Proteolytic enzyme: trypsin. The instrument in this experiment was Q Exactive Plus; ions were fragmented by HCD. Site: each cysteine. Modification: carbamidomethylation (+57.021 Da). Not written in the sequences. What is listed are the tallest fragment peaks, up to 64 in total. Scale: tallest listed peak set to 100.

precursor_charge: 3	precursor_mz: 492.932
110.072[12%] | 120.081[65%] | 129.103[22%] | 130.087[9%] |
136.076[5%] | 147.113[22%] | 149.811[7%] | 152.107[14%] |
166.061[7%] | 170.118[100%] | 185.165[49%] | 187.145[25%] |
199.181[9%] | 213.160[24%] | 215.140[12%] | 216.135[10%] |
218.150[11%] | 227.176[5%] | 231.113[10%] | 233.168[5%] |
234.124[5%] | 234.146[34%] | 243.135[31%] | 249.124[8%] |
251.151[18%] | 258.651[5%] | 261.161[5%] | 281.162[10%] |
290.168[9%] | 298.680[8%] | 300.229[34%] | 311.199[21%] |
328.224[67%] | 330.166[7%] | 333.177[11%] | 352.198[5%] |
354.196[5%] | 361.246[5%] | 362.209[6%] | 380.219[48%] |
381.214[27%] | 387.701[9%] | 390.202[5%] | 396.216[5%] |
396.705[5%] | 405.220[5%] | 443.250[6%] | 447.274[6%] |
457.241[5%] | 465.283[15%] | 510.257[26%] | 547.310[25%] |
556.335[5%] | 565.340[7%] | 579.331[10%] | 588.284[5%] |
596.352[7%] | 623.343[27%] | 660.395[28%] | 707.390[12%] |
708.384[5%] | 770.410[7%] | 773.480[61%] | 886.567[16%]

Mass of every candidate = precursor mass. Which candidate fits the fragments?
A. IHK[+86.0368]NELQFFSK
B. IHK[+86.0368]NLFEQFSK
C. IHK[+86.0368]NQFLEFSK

Choice C, IHK[+86.0368]NQFLEFSK. Per candidate, the matched b and y ions number 7 for A, 7 for B and 12 for C.

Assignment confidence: 0.90
Identified fragments:
- 147.113: y1
- 234.146: y2
- 381.214: y3
- 510.257: y4
- 623.343: y5
- 770.410: y6
- 251.151: b2
- 465.283: b3
- 579.331: b4
- 290.168: b4²⁺
- 707.390: b5
- 354.196: b5²⁺
- 129.103: y1-H2O
- 130.087: y1-NH3
- 216.135: y2-H2O
- 447.274: b3-H2O
- 281.162: b4-H2O²⁺
- 390.202: internal FLE
- 457.241: internal K[+86.0368]NQ
- 110.072: Imm-H
- 120.081: Imm-F